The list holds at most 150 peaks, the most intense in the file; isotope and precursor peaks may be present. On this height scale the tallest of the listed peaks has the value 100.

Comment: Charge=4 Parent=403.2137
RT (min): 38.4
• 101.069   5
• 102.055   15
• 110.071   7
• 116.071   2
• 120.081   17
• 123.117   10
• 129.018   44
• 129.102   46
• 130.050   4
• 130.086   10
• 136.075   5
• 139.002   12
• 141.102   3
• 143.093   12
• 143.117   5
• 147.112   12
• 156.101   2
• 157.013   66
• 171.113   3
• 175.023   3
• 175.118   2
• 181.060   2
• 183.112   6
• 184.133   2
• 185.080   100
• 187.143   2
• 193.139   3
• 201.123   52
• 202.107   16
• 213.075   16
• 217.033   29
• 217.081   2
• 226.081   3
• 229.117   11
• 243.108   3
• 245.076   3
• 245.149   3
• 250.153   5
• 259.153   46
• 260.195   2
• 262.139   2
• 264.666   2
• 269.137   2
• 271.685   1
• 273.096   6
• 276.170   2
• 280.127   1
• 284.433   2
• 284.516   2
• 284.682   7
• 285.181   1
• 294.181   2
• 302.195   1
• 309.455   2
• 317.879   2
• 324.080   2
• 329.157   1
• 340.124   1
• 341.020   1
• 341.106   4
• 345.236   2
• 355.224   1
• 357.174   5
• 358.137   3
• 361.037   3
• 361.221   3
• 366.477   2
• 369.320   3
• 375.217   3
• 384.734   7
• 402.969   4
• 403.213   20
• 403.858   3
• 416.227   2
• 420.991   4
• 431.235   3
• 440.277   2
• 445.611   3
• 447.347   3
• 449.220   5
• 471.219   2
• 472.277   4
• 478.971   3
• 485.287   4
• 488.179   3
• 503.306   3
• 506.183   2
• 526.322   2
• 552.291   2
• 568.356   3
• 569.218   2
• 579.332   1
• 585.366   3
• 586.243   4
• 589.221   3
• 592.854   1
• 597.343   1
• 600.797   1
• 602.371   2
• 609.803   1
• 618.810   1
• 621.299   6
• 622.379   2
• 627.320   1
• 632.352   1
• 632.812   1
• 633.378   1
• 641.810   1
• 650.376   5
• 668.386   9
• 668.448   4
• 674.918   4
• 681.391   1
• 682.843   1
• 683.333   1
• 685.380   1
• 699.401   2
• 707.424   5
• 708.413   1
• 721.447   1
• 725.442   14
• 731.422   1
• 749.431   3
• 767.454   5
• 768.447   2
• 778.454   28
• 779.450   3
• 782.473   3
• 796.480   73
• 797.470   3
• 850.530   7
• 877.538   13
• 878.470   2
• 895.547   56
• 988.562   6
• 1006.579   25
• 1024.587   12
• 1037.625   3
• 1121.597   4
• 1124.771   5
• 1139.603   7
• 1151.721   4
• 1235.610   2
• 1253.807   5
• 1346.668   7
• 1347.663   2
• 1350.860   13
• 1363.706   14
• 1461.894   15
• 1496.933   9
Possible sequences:
* DLQNDEVAFRKFK | very strong, 99%
Modifications: none | Calculated monoisotopic mass: 1608.8260 Da | Precursor mass error: -0.2 ppm | Share of listed intensity explained: 36% | Bonds covered: 9 of 12 | From protein: Small ribosomal subunit protein eS1 (Rps3a, P97351) | Taxon: Mus musculus
Fragment assignments: E immonium at 102.055, F immonium at 120.081, y1-H2O at 129.102, y1-NH3 at 130.086, y1 at 147.112, a2 at 201.123, b2 at 229.117, y2-H2O at 276.170, y2 at 294.181, b3 at 357.174, int(QND) at 358.137, precursor++++ at 403.213, b4 at 471.219, int(AFRK) at 503.306, b5-NH3 at 569.218, b5 at 586.243, y11-NH3++ at 682.843, y5-NH3 at 708.413, y5 at 725.442, y6 at 796.480, y7 at 895.547, y8-H2O at 1006.579, y8 at 1024.587, y9-H2O at 1121.597, y9 at 1139.603, y11-H2O at 1363.706

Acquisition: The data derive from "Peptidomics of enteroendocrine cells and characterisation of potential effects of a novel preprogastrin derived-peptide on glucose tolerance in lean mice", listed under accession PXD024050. The sample originates from Mus musculus. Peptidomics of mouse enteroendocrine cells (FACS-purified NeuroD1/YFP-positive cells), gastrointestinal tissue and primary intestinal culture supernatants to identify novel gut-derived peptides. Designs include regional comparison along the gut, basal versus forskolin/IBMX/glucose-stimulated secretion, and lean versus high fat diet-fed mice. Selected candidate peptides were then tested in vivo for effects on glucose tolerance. Enzyme field: none; sample not digested. Instrument | Q Exactive.